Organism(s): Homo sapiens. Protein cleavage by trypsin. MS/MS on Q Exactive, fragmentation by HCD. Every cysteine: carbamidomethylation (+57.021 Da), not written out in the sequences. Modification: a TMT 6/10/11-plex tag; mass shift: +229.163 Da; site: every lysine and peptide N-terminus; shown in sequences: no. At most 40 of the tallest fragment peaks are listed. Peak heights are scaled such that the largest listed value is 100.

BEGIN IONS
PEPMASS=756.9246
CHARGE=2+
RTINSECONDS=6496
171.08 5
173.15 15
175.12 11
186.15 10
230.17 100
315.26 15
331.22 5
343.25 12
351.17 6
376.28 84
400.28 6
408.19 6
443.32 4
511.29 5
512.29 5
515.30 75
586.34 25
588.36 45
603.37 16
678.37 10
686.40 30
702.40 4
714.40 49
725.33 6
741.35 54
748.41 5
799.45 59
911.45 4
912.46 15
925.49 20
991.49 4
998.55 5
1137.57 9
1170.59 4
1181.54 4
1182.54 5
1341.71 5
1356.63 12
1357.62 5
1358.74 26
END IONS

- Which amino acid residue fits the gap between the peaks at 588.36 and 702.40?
  The difference is 114.04, which corresponds to asparagine (N), residue mass 114.04.

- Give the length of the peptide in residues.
  The peptide is 10 residues long.

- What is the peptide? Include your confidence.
  LGDAQPNPDK
Estimated probability: 99%

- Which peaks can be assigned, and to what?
  230.17: whole tag
315.26: a1
343.25: b1
376.28: y1
400.28: b2
515.30: b3
586.34: b4
588.36: y3
686.40: a5
702.40: y4
714.40: b5
748.41: prec-NH3²⁺
799.45: y5
925.49: b7
998.55: y7
1137.57: b9
1170.59: y9

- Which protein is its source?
  Sodium-dependent phosphate transport protein 2B (SLC34A2, O95436), residues 7 to 16.

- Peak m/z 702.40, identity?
  The peak at m/z 702.40 is y4: the last 4 residues (NPDK), charge 1+.

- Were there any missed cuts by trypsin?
  None present.